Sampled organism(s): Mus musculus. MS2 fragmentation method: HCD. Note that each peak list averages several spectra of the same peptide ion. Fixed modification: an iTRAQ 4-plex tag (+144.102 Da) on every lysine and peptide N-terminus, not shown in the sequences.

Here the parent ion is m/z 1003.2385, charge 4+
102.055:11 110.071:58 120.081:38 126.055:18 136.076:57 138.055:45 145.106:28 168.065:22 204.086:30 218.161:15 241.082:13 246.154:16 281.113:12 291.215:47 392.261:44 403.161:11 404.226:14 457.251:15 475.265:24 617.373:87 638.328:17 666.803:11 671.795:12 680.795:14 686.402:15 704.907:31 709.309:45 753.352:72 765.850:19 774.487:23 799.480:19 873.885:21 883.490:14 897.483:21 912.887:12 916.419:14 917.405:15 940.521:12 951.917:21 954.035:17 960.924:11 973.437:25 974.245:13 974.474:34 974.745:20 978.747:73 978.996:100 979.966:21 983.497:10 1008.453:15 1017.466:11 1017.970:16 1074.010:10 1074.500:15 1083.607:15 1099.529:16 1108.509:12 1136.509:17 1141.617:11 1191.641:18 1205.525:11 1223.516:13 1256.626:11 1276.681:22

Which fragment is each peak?
- y1, 291.215
- y2, 392.261
- y4, 617.373
- b1, 246.154
- b3, 404.226
- b4, 475.265
- b5, 638.328
- b6, 753.352
- b7, 916.419
- b8, 973.437
- b9, 1136.509
- b10, 1223.516
- b11++, 680.795
- b12++, 709.309
- b13++, 765.850
- b15++, 873.885
- b16++, 917.405
- b17++, 960.924
- b18++, 1017.466
- b19++, 1074.010
- y5-H3PO4, 686.402
- y6-H3PO4, 799.480
- y10-H3PO4++, 704.907
- y13-H3PO4++, 883.490
- y17-H3PO4++, 1083.607
- y19-H3PO4++, 1191.641
- y21-H3PO4++, 1276.681
- b4-H2O, 457.251
- b10-H2O, 1205.525
- b11-H2O++, 671.795
- b17-H2O++, 951.917
- b18-H2O++, 1008.453
- a1, 218.161
- a9, 1108.509
- parent-H3PO4++++, 978.747
- E immonium, 102.055
- H immonium, 110.071
- Y immonium, 136.076
- whole tag, 145.106
- parent-H3PO4++++ M+1, 978.996
- b18++ M+1, 1017.970
- b19++ M+1, 1074.500

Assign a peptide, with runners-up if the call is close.
TASAYDYGYSHGLTDSSLLLEDYSSKLS(+79.97)PQTK
Confidence: 98%